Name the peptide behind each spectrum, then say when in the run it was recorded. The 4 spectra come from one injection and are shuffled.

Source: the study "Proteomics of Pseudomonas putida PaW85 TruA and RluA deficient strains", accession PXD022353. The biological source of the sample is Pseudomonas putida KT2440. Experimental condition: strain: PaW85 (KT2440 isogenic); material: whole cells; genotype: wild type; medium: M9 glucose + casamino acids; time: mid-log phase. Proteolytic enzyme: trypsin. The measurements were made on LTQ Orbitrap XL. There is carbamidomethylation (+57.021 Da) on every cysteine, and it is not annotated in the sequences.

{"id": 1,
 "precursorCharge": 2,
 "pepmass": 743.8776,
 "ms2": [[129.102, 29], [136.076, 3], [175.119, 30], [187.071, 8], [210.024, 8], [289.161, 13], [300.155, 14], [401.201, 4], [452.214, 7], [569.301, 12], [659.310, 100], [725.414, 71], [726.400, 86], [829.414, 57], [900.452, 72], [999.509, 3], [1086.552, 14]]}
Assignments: 175.119 is y1+; 289.161 is y2+; 659.310 is y6+; 829.414 is y8+; 900.452 is y9+; 1086.552 is y11+; 187.071 is b2+; 300.155 is b3+; 401.201 is b4+
Possible identities:
- DALTSVAGIPASDNR | very high
RT: 125.3 min

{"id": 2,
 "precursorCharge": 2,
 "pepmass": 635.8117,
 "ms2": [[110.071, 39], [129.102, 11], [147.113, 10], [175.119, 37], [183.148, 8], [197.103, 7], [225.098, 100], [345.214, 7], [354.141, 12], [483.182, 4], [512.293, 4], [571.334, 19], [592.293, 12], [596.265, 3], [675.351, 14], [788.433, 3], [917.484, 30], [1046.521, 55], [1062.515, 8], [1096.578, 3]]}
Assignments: 175.119 is y1+; 512.293 is y4+; 675.351 is y5+; 788.433 is y6+; 917.484 is y7+; 1046.521 is y8+; 592.293 is y9++; 225.098 is b2+; 354.141 is b3+; 483.182 is b4+; 596.265 is b5+; 197.103 is a2+; 110.071 is imm H
Possible identities:
- SHEELYHVTR | very high
RT: 48.7 min

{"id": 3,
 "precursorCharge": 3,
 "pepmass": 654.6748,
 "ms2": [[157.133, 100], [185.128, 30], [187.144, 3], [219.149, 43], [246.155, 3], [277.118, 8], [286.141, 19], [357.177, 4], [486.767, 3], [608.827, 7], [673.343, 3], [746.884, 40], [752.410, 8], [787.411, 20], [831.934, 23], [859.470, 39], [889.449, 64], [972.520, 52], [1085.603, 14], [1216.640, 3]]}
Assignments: 787.411 is y6+; 972.520 is y8+; 486.767 is y8++; 1085.603 is y9+; 1216.640 is y10+; 608.827 is y10++; 673.343 is y11++; 746.884 is y12++; 831.934 is y14++; 889.449 is y15++; 185.128 is b2+; 357.177 is b4+; 157.133 is a2+; 277.118 is int FE; 286.141 is int LDG
Possible identities:
- ALDGLFEMIGKQEQNIR | very high
RT: 207.7 min

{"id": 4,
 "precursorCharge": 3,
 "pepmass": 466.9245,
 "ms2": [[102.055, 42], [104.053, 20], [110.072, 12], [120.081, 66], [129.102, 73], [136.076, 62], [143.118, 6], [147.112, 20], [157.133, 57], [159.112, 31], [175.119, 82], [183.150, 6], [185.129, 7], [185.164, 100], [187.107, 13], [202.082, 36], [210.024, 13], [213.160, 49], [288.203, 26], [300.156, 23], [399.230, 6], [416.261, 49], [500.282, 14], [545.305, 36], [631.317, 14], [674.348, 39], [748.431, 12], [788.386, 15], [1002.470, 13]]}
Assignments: 175.119 is y1+; 288.203 is y2+; 416.261 is y3+; 545.305 is y4+; 674.348 is y5+; 788.386 is y6+; 213.160 is b2+; 185.164 is a2+; 157.133 is int IA-CO; 185.129 is int IA; 300.156 is int AID; 102.055 is imm E
Possible identities:
- VIAIDVNEEQLR | very high
RT: 132.7 min